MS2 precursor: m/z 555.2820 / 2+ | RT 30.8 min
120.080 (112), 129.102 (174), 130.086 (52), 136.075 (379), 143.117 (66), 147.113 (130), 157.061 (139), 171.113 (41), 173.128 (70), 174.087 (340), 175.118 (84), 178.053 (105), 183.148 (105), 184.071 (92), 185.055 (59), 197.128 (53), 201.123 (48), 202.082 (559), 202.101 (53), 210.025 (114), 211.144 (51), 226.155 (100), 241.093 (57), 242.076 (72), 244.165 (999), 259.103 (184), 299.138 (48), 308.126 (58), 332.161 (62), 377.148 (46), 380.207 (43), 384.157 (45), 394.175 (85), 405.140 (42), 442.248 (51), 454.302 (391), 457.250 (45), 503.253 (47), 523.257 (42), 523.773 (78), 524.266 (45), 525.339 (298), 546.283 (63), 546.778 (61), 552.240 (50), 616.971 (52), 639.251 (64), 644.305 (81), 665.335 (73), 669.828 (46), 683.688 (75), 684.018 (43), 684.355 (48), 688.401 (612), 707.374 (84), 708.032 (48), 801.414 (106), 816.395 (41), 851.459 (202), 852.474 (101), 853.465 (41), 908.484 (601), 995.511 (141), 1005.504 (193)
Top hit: NSGYYAPIPK (very high, 99%)
PTMs: none | Precursor error: -5.3 ppm | Explained intensity: 69% | Backbone bonds with an ion: 8 of 9 | Measured neutral mass: 1108.549 Da | Stretches of unproven order: P7-I8
Fragment assignments: 129.102 y1-H2O | 130.086 y1-NH3 | 136.075 immonium Y | 147.113 y1 | 174.087 a2 | 183.148 PI-CO internal | 184.071 b2-H2O | 185.055 b2-NH3 | 202.082 b2 | 211.144 PI internal | 226.155 y2-H2O | 241.093 b3-H2O | 242.076 b3-NH3 | 244.165 y2 | 259.103 b3 | 308.126 SGY internal | 332.161 YAP internal | 384.157 GYY internal | 405.140 b4-NH3 | 454.302 y4 | 525.339 y5 | 546.283 precursor-H2O²⁺ | 688.401 y6 | 851.459 y7 | 908.484 y8 | 995.511 y9

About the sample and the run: Proteins were subjected to digestion with trypsin. MS instrument: LTQ Orbitrap Elite | fragmentation: HCD.